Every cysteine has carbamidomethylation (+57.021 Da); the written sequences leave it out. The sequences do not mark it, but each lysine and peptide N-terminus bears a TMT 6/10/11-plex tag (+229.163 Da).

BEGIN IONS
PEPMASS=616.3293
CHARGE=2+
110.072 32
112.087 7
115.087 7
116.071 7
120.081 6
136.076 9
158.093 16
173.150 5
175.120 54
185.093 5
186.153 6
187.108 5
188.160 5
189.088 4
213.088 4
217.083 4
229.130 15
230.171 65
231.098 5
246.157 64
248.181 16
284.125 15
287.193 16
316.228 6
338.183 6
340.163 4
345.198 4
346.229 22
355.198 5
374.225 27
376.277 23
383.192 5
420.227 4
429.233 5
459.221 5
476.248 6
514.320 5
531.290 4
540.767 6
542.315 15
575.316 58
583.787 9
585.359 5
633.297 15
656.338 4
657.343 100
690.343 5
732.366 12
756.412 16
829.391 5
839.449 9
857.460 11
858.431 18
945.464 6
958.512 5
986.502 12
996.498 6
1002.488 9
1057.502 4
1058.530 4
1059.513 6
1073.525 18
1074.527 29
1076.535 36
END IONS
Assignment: GSPAN(deam)VTEAR
ID confidence: 0.99
Alternative assignments: none found
Calculated monoisotopic mass: 1230.6407 Da
Error: +2.7 ppm
Cleavages seen: 8 of 9
From protein: Phospholipid phosphatase 2 (Plpp2, Q9DAX2)
Location: 151-160
Taxon: Mus musculus
Observed mass: 1230.644 Da
Order taken from the database: P3-A4
Marked peaks: 175.120 (y1), 246.157 (y2), 476.248 (y4), 575.316 (y5), 690.343 (y6), 858.431 (y8), 945.464 (y9), 287.193 (b1), 374.225 (b2), 542.315 (b4), 657.343 (b5), 756.412 (b6), 857.460 (b7), 986.502 (b8), 158.093 (y1-17), 229.130 (y2-17), 459.221 (y4-17), 839.449 (b7-18), 346.229 (a2), 514.320 (a4), 958.512 (a8), 185.093 (internal-SP), 213.088 (internal-TE-18), 231.098 (internal-TE), 284.125 (internal-PAN(deam)), 383.192 (internal-PAN(deam)V), 112.087 (imm(R-17)), 230.171 (tag ion)

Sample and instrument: The sample under study is from Mus musculus. Conditions of this sample: strain: C57BL/6J; material: pancreatic islets.